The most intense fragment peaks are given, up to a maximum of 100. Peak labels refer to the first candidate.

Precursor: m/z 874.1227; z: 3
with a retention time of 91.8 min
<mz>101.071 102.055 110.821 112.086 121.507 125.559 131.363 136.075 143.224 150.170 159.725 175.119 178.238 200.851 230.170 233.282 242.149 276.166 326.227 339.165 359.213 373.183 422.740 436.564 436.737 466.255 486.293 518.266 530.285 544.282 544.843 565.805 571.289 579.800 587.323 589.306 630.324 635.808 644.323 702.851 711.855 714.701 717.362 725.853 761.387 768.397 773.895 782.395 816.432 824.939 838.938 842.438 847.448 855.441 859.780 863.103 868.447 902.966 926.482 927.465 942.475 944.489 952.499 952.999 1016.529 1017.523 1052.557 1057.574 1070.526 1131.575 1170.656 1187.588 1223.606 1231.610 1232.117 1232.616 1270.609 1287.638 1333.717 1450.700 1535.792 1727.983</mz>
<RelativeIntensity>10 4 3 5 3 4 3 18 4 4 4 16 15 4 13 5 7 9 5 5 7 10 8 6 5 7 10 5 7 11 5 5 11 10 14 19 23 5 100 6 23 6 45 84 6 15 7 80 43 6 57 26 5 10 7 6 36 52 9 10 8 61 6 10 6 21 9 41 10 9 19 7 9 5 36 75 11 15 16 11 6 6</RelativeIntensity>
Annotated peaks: 101.071 -> immonium Q; 102.055 -> immonium E; 112.086 -> immonium R-NH3; 136.075 -> immonium Y; 175.119 -> y1; 230.170 -> whole tag; 242.149 -> int LQ; 276.166 -> y2; 359.213 -> b1; 373.183 -> y3-NH3; 436.737 -> b5²⁺; 518.266 -> y4; 544.282 -> b7²⁺; 571.289 -> y5-H2O; 579.800 -> b8²⁺; 587.323 -> b3; 589.306 -> y5; 635.808 -> b9-NH3²⁺; 644.323 -> b9²⁺; 717.362 -> y6; 725.853 -> b10²⁺; 782.395 -> b11²⁺; 816.432 -> y7; 838.938 -> b12²⁺; 855.441 -> b5-NH3; 868.447 -> prec-NH3³⁺; 902.966 -> b13²⁺; 926.482 -> y8-H2O; 927.465 -> y8-NH3; 942.475 -> b6-NH3; 944.489 -> y8; 952.499 -> b14²⁺; 952.999 -> b14²⁺ iso1; 1016.529 -> b15²⁺; 1017.523 -> y17²⁺; 1057.574 -> y9; 1070.526 -> b7-NH3; 1131.575 -> y19²⁺; 1170.656 -> y10; 1270.609 -> b9-NH3; 1287.638 -> b9; 1333.717 -> y11; 1450.700 -> b10
Proposed peptide: (+229.16)-ELDRESQAEYLLQVQAQNTR (high, 99%)
Molecular formula: C108[13C]4H183N32[15N]O39
Matched intensity: 70%
Cleavages seen: 15 of 19
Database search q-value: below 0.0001
Protein: Cadherin domain-containing protein (CDH16, A0ABI7W4K3)

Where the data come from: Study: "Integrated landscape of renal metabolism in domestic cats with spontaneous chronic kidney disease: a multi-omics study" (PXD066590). Origin (species): Felis catus. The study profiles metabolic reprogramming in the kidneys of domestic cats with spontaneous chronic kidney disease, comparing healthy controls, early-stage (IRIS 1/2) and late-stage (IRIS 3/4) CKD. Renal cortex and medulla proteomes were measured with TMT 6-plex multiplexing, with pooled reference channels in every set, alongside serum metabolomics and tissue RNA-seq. Experimental condition: material: kidney medulla. Proteins were cut into peptides with trypsin. Which instrument? Orbitrap Fusion Lumos.